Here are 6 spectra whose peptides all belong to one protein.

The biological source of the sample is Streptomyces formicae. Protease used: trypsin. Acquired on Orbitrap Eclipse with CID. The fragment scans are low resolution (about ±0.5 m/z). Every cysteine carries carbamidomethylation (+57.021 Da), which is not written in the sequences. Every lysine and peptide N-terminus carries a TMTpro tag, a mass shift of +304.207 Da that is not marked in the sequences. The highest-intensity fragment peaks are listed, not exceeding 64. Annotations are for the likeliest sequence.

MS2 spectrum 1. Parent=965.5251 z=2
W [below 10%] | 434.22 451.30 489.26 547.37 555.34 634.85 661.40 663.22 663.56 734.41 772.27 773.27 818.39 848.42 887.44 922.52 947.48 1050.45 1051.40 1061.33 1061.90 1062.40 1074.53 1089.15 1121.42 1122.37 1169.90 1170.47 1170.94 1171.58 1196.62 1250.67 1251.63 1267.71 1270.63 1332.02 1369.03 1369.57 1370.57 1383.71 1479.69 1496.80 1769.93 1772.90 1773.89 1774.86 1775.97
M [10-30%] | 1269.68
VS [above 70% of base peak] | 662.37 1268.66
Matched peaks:
- 451.30: y1
- 734.41: y4
- 848.42: y5
- 1074.53: y7
- 1268.66: y9
- 634.85: y9++
- 1383.71: y10
- 547.37: b2
- 662.37: b3
- 1196.62: b8
- 1479.69: b11
- 1250.67: y9-H2O
- 663.22: b3 iso1
- 1269.68: y9 iso1
Candidate: ELDPPPENPADK
Assignment confidence: very high, 98%
Other contenders: none in contention

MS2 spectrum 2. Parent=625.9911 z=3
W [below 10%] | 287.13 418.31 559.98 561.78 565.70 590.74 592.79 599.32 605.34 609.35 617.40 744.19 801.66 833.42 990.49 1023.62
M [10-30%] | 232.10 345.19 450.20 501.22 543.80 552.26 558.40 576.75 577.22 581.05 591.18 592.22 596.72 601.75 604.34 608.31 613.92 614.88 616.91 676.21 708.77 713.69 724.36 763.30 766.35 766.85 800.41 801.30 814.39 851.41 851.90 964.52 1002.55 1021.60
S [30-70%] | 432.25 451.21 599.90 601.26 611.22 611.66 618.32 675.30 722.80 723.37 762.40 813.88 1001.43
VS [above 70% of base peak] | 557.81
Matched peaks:
- 232.10: y2
- 345.19: y3
- 432.25: y4
- 618.32: y5
- 675.30: y6
- 762.40: y7
- 990.49: y9
- 577.22: y10++
- 723.37: b4
- 1001.43: b6
- 557.81: b7++
- 601.26: b8++
- 722.80: b10++
- 766.35: b11++
- 851.90: b13++
- 813.88: b12-H2O++
- 676.21: y6 iso1
- 724.36: b4 iso1
- 763.30: y7 iso1
- 1002.55: b6 iso1
Candidate: VSTMYDISGWSLGR
Assignment confidence: very high, 99%
Other contenders: none in contention

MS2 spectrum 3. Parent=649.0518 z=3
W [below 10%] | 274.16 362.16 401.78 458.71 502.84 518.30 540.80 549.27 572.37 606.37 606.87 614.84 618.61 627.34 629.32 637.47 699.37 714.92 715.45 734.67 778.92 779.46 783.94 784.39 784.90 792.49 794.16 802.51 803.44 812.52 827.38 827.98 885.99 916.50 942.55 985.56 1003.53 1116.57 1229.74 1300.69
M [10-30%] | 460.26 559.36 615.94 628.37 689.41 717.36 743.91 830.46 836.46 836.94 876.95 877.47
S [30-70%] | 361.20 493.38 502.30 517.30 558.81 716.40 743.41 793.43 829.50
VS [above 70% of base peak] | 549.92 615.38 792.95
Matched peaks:
- 274.16: y2
- 361.20: y3
- 460.26: y4
- 517.30: y5
- 716.40: y7
- 829.50: y8
- 942.55: y9
- 572.37: y11++
- 689.41: b4
- 802.51: b5
- 916.50: b6
- 1003.53: b7
- 502.30: b7++
- 1116.57: b8
- 558.81: b8++
- 1229.74: b9
- 615.38: b9++
- 1300.69: b10
- 714.92: b11++
- 743.41: b12++
- 792.95: b13++
- 836.46: b14++
- 885.99: b15++
- 627.34: y6-H2O
- 628.37: y6-NH3
- 699.37: y7-NH3
- 985.56: b7-H2O
- 549.92: b8-H2O++
- 606.37: b9-H2O++
- 783.94: b13-H2O++
- 876.95: b15-H2O++
- 362.16: y3 iso1
- 518.30: y5 iso1
- 629.32: y6-NH3 iso1
- 717.36: y7 iso1
- 803.44: b5 iso1
- 830.46: y8 iso1
Candidate: EIAALNSLLAQGVSVR
Assignment confidence: very high, 99%
Other contenders: none in contention

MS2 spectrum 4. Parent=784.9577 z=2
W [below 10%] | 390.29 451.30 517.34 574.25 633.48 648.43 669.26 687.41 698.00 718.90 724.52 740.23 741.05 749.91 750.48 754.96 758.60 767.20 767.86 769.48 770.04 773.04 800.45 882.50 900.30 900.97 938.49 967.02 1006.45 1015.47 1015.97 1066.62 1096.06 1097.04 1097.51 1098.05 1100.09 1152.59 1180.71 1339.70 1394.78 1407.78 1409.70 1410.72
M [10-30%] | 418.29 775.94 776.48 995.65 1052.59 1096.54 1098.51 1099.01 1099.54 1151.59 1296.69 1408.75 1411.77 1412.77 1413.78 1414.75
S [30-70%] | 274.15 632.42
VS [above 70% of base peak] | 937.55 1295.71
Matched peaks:
- 274.15: y2
- 574.25: y5
- 687.41: y6
- 800.45: y7
- 937.55: y8
- 1052.59: y9
- 1151.59: y10
- 418.29: b1
- 517.34: b2
- 632.42: b3
- 769.48: b4
- 882.50: b5
- 995.65: b6
- 1066.62: b7
- 1180.71: b8
- 1295.71: b9
- 648.43: b9++
- 1394.78: b10
- 390.29: a1
- 775.94: parent-H2O++
- 633.48: b3 iso1
- 938.49: y8 iso1
- 1152.59: y10 iso1
- 1296.69: b9 iso1
Candidate: LVDHLLANDVR
Assignment confidence: very high, 99%
Other contenders: none in contention

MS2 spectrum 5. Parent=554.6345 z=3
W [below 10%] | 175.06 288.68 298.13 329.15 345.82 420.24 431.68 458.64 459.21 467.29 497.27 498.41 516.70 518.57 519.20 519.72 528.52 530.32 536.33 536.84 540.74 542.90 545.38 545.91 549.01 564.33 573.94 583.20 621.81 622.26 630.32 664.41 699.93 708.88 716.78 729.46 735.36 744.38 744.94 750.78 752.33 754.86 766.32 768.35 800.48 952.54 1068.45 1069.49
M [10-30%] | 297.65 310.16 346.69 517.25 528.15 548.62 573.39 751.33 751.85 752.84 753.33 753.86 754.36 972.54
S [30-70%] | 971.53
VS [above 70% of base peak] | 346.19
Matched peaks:
- 175.06: y1
- 517.25: y5
- 630.32: y6
- 729.46: y7
- 800.48: y8
- 971.53: y10
- 288.68: b2++
- 346.19: b3++
- 431.68: b5++
- 467.29: b6++
- 573.39: b8++
- 708.88: b11++
- 744.38: b12++
- 420.24: y4 or b1
- 621.81: y12++ or b9++
- 548.62: parent-H2O+++
- 972.54: y10 iso1
Candidate: DRDGNAVLPSSAR
Assignment confidence: very high, 99%
Other contenders: none in contention

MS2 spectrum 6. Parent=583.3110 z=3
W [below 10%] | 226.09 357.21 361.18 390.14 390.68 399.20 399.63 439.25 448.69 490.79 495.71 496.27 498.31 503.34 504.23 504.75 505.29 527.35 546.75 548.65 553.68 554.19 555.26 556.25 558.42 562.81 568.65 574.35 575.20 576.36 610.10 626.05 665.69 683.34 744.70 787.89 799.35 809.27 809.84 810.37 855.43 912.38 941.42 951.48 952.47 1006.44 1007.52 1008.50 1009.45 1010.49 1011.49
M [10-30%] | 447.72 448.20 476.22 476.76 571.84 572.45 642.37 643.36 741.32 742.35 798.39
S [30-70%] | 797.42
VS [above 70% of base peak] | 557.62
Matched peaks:
- 361.18: y2
- 498.31: y3
- 555.26: y4
- 642.37: y5
- 741.32: y6
- 951.48: y8
- 476.76: y8++
- 683.34: b4
- 797.42: b5
- 447.72: b6++
- 1007.52: b7
Candidate: YGTGNPLVSGHWR
Assignment confidence: very high, 99%
Other contenders: none in contention

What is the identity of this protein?
Peptidase M14 domain-containing protein (KY5_2482, A0A291Q6T9).

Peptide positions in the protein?
ELDPPPENPADK (91-102), LVDHLLANDVR (482-492), VSTMYDISGWSLGR (538-551), EIAALNSLLAQGVSVR (597-612), DRDGNAVLPSSAR (614-626), YGTGNPLVSGHWR (794-806).

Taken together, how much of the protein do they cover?
They cover 9% of the protein, 79 of its 862 residues.